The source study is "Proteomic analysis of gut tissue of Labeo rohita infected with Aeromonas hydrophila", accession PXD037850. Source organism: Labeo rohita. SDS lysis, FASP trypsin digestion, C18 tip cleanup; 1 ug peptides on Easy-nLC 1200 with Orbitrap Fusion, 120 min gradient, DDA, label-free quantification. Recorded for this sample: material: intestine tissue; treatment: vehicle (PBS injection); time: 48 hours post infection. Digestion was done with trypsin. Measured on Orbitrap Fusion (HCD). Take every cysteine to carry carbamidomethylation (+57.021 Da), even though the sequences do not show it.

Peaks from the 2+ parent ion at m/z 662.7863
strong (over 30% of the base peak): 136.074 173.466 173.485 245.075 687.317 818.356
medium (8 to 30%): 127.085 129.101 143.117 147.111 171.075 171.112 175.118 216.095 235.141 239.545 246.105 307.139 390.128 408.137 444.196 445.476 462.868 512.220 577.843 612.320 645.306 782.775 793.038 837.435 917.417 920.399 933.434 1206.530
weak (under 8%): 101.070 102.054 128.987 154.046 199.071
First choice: EDYVMTAAHCK
Estimated confidence: confident
Next best: none
Calculated mass: 1323.5588 Da
Error: -0.5 ppm
Share of listed intensity explained: 44%
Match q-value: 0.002
Taxon: Labeo rohita
Precursor neutral mass: 1323.558 Da
Annotated peaks: 102.05 (a1); 129.10 (y1-H2O); 136.07 (imm. Y); 147.11 (y1); 245.08 (b2); 307.14 (y2); 390.13 (b3-H2O); 408.14 (b3); 444.20 (y3); 687.32 (y6); 818.36 (y7); 917.42 (y8)